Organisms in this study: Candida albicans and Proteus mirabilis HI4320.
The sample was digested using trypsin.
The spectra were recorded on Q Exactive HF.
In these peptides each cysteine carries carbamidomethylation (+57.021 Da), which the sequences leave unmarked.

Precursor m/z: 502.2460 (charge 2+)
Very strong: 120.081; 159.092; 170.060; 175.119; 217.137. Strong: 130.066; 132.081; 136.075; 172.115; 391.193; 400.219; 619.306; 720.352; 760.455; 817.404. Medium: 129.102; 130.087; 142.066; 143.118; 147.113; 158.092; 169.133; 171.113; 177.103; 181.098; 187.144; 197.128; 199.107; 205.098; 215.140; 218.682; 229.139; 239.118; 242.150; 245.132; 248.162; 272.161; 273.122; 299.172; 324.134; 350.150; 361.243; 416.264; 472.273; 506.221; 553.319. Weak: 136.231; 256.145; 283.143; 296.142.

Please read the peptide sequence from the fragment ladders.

The precursor appears at m/z 502.2460 with charge 2+; its neutral mass is 1002.477 Da.

From a start of water plus a proton (19.018), the y ions read from the C-terminal end:
y1 175.119: +156.101 = R
y3 391.193: +216.074 = possibly D + T, or E + S (order not shown)
y4 506.221: +115.028 = D
y5 619.306: +113.085 = L/I
y6 720.352: +101.046 = T
y7 817.404: +97.052 = P
MH+ - last y ion: 186.08 = W

These singly charged ions give only part of the sequence: WPTLD[216.074 Da]R. I and L are not distinguished.

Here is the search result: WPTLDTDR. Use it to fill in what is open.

- TD: calculated 216.075, observed 216.074
Total: 1002.477 Da calculated, 1002.477 Da from the precursor.

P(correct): 0.99
Assignments:
159.092  imm(W)
175.119  y1+
391.193  y3+
817.404  y7+
720.352  y6+
619.306  y5+
506.221  y4+
158.092  y1-NH3+
273.122  y2-NH3+
256.145  a2+